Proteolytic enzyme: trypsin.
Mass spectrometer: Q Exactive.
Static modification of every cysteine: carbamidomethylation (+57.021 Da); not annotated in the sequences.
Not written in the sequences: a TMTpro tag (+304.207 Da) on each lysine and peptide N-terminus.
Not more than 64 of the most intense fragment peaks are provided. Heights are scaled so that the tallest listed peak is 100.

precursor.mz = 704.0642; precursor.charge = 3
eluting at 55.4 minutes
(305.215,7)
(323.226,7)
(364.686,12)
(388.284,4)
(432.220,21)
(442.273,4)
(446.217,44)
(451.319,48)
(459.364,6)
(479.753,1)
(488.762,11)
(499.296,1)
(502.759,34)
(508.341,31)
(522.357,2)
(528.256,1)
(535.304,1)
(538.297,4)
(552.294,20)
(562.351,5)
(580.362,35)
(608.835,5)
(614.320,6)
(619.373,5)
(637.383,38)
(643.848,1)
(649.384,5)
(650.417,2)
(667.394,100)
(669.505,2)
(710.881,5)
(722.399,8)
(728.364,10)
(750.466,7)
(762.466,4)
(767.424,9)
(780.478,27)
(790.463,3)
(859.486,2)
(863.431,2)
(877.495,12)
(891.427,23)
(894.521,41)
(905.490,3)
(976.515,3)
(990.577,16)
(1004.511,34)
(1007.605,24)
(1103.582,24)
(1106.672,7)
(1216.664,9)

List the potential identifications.
* HGDNYLVLNLSEK [99%]

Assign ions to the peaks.
451.319 -> y1, 580.362 -> y2, 667.394 -> y3, 780.478 -> y4, 894.521 -> y5, 1007.605 -> y6, 1106.672 -> y7, 442.273 -> b1, 499.296 -> b2, 614.320 -> b3, 728.364 -> b4, 364.686 -> b4++, 891.427 -> b5, 446.217 -> b5++, 1004.511 -> b6, 502.759 -> b6++, 1103.582 -> b7, 552.294 -> b7++, 1216.664 -> b8, 608.835 -> b8++, 722.399 -> b10++, 562.351 -> y2-H2O, 649.384 -> y3-H2O, 762.466 -> y4-H2O, 877.495 -> y5-NH3, 990.577 -> y6-NH3, 863.431 -> a5, 976.515 -> a6, 305.215 -> cleaved tag

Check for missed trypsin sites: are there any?
The peptide contains none.